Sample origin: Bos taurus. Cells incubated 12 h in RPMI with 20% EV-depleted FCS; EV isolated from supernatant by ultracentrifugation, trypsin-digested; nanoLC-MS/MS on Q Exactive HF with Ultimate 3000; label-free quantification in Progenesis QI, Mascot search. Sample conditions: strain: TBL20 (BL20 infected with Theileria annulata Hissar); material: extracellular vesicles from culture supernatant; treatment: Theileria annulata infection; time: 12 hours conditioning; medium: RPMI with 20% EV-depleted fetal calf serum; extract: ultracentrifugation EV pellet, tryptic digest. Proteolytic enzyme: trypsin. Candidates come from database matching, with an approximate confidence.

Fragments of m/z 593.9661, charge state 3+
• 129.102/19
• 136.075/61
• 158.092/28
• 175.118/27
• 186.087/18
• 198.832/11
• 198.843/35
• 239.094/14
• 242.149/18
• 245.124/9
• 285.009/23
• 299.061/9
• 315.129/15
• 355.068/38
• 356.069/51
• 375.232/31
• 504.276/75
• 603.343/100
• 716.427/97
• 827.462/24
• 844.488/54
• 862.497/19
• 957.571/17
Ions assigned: 136.075 is Imm-Y; 158.092 is a2; 175.118 is y1; 186.087 is b2; 242.149 is int LQ; 245.124 is y2-NH3; 315.129 is b3; 375.232 is y3; 504.276 is y4; 603.343 is y5; 716.427 is y6; 827.462 is y7-NH3; 844.488 is y7; 957.571 is y8
Peptide candidates:
  NAESNGSYLQLVEISR | secure
PTMs: none
Error: -1.9 ppm
Backbone bonds with an ion: 9 of 15
Protein match: Alpha-2-HS-glycoprotein (AHSG, P12763)
Residues: 172-187
Organism: Bos taurus
Neutral mass: 1778.876 Da